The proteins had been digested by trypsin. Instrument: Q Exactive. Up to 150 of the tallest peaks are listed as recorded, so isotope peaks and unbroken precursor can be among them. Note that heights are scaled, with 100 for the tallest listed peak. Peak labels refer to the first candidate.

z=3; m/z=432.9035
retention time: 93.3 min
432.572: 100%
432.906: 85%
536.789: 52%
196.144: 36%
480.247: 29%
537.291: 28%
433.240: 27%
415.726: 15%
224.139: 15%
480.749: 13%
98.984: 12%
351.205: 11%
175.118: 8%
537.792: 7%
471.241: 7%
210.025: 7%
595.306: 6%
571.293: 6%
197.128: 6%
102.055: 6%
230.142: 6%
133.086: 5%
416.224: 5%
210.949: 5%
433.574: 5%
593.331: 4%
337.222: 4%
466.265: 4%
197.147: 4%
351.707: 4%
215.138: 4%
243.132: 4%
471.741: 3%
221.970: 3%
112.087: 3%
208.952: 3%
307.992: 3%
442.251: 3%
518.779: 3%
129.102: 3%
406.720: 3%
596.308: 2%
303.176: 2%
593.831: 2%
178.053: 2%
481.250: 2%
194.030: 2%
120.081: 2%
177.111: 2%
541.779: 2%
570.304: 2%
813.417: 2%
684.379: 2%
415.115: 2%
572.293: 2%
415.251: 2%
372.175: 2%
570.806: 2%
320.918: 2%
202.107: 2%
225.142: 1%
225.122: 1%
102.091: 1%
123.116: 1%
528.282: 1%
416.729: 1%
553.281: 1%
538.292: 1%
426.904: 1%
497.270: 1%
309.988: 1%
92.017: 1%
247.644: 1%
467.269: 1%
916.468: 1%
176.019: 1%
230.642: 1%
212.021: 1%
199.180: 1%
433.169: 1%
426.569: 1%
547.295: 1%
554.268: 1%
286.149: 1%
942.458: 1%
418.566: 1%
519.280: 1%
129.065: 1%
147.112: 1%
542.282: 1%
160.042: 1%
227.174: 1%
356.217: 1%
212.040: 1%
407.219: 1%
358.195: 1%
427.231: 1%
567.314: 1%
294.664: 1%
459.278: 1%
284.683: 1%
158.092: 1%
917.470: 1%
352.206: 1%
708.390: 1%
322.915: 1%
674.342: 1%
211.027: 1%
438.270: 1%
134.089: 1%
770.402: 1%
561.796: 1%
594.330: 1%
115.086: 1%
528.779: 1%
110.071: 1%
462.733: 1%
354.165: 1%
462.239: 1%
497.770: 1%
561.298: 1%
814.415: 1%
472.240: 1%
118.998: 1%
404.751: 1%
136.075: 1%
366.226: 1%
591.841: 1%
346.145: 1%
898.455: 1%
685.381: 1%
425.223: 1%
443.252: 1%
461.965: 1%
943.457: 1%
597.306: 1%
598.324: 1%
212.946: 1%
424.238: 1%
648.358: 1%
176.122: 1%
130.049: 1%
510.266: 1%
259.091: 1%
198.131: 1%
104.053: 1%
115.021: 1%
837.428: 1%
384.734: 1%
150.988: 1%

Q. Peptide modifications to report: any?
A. Yes, modified as follows: cyclisation to pyroglutamate on the N-terminus.

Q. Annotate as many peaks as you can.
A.
ion	m/z
y1	175.118
y2	303.176
y3	459.278
y3++	230.142
y4++	294.664
y5++	351.205
y6++	415.726
y7++	480.247
y8++	536.789
y8+++	358.195
y9++	593.331
b2	225.122
b9++	561.796
y1-NH3	158.092
y2-NH3	286.149
y3-NH3	442.251
y4-H2O	570.304
y4-NH3	571.293
y5-NH3	684.379
y6-NH3	813.417
y6-H2O++	406.720
y7-NH3	942.458
y7-H2O++	471.241
b9-NH3++	553.281
a2	197.128
internal LL-CO	199.180
internal LE-CO	215.138
internal LL	227.174
internal LE	243.132
internal EE	259.091
internal LEE-H2O	354.165
internal LLE	356.217
internal LEE	372.175
immonium E	102.055
immonium R-NH3	112.087
y1 isotope	176.122
a2 isotope	198.131
y3++ isotope	230.642
y5++ isotope	351.707
y5++ 2nd isotope	352.206
y6-H2O++ isotope	407.219
y6++ isotope	416.224
y6++ 2nd isotope	416.729
y3-NH3 isotope	443.252
y7-H2O++ isotope	471.741
y7-H2O++ 2nd isotope	472.240
y7++ isotope	480.749
y7++ 2nd isotope	481.250
y8++ isotope	537.291
y8++ 2nd isotope	537.792
y8++ 3rd isotope	538.292
y4-NH3 isotope	572.293
y9++ isotope	593.831
y9++ 2nd isotope	594.330
y5-NH3 isotope	685.381
y6-NH3 isotope	814.415
y7-NH3 isotope	943.457

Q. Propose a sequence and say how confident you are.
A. (-17.03)-QLLEELERQR
Posterior probability: 99%